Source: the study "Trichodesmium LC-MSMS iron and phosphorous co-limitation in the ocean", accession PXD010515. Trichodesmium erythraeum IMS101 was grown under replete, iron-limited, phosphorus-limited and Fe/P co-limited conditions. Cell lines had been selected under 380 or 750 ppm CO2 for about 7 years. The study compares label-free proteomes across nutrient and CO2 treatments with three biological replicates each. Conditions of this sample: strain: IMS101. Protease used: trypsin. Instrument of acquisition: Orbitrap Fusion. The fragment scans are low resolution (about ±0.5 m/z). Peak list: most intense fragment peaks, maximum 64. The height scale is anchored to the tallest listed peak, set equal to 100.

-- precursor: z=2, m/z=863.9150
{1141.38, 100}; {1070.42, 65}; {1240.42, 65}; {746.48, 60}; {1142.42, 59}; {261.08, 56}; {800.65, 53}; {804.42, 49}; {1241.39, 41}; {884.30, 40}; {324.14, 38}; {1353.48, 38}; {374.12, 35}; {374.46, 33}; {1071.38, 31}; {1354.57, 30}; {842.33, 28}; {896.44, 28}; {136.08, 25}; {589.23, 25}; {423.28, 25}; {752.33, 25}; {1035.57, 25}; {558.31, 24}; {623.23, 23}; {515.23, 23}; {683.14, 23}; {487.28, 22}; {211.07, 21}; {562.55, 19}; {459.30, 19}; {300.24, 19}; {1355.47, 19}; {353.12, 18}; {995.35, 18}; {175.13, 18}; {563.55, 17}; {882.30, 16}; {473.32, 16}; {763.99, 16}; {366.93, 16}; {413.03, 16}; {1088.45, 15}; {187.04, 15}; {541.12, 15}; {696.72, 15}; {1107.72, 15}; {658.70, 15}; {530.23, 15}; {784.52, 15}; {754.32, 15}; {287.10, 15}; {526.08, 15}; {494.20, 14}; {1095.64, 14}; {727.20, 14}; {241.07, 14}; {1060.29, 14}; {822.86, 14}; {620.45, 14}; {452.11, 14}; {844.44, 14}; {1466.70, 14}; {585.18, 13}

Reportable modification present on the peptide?
Yes. Mods: carbamidomethylation on C12.

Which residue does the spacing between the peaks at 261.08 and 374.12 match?
The gap is 113.04, which matches leucine or isoleucine (L/I), residue mass 113.08.

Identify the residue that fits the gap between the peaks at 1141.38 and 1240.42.
A residue mass of 99.07, that of valine (V), matches the observed gap of 99.04.

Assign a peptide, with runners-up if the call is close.
- YPIIVAGENFGC(+57.02)GSSR, probability 99%

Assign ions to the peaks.
175.13 y(1); 261.08 b(2); 374.12 b(3); 459.30 a(4); 487.28 b(4); 558.31 a(5); 623.23 y(6); 752.33 y(7)-H2O; 884.30 y(8); 995.35 y(9)-H2O; 1070.42 y(10); 1071.38 y(10)+i; 1141.38 y(11); 1142.42 y(11)+i; 1240.42 y(12); 1241.39 y(12)+i; 1353.48 y(13); 1354.57 y(13)+i; 1466.70 y(14)

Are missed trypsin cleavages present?
No missed cleavages.